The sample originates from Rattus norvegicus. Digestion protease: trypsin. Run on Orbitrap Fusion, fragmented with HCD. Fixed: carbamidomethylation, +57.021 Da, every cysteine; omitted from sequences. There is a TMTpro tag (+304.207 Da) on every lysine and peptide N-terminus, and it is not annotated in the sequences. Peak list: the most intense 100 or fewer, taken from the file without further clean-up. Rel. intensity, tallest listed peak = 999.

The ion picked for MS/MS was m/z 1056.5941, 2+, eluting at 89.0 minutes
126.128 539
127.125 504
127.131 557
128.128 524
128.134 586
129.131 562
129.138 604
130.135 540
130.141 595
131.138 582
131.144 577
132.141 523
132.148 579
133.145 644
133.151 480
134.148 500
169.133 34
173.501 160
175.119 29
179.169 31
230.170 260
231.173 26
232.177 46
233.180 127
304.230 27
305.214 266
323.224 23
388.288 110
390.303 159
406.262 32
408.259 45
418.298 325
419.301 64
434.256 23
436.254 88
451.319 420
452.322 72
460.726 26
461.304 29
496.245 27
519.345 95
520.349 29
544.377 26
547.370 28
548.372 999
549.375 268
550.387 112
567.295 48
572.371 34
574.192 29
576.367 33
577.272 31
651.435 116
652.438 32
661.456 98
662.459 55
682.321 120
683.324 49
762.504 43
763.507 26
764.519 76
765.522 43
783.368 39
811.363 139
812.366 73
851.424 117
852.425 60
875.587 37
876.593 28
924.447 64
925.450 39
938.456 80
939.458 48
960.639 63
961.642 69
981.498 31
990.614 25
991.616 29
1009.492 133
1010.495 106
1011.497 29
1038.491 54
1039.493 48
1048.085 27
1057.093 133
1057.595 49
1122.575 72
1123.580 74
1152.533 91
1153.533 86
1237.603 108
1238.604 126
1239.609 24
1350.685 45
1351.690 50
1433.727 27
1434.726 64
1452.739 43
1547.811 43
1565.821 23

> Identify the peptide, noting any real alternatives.
1. ITGCDSAIDLTLPK - 99%

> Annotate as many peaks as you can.
451.32 y1, 548.37 y2, 661.46 y3, 762.50 y4, 875.59 y5, 990.61 y6, 418.30 b1, 519.35 b2, 576.37 b3, 851.42 b5, 938.46 b6, 1009.49 b7, 1122.58 b8, 1237.60 b9, 1350.69 b10, 1433.73 b11-H2O, 390.30 a1, 981.50 a7, 1048.09 p-NH3^2, 305.21 cleaved tag, 126.13 tag reporter, 127.13 tag reporter, 127.13 tag reporter, 128.13 tag reporter, 128.13 tag reporter, 129.13 tag reporter, 129.14 tag reporter, 130.14 tag reporter, 130.14 tag reporter, 131.14 tag reporter, 131.14 tag reporter, 132.14 tag reporter, 132.15 tag reporter, 133.15 tag reporter, 133.15 tag reporter, 134.15 tag reporter, 419.30 b1 isotope, 452.32 y1 isotope, 520.35 b2 isotope, 549.38 y2 isotope, 662.46 y3 isotope, 763.51 y4 isotope, 852.43 b5 isotope, 876.59 y5 isotope, 939.46 b6 isotope, 991.62 y6 isotope, 1010.50 b7 isotope, 1011.50 b7 2nd isotope, 1123.58 b8 isotope, 1238.60 b9 isotope, 1239.61 b9 2nd isotope, 1351.69 b10 isotope

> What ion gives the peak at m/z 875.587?
The signal at m/z 875.587 is annotated y5: the last 5 residues (LTLPK), charge 1+.

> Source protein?
Sec1 family domain containing 2 (Scfd2, Q5U2R9), residues 519 to 532.

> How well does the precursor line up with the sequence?
Error in ppm: -2.7 (calculated m/z 1056.5969).

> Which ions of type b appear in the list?
b1, b2, b3, b5, b6, b7, b8, b9 and b10.